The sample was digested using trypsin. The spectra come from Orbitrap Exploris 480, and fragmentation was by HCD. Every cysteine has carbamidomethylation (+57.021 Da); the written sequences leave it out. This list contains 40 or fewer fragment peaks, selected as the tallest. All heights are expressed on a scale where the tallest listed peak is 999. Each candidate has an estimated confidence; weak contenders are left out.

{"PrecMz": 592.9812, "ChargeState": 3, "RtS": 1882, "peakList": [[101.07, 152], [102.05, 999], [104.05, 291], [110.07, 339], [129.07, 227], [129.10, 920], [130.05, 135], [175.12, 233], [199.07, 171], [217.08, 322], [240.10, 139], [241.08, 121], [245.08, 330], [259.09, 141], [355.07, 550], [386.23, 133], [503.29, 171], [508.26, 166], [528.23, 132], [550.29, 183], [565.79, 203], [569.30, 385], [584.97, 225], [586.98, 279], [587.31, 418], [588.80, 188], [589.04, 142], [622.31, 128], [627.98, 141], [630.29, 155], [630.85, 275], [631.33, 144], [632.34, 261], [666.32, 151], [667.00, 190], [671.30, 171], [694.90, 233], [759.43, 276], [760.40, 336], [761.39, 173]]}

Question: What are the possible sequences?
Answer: AGMEKTKATVQEKAER
Conf.: 99%
Lower-ranked matches: none

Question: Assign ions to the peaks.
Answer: 175.12: y1 +R | 503.29: y4 +KAE | 632.34: y5 +E | 760.40: y6 +Q | 630.85: y11^2 | 694.90: y12^2 +K | 759.43: y13^2 +E | 550.29: y14^3 +M | 569.30: y15^3 +G | 129.07: b2 +AG | 101.07: a2 | 586.98: p-18^3 | 587.31: p-17^3 | 102.05: imm(E) | 104.05: imm(M)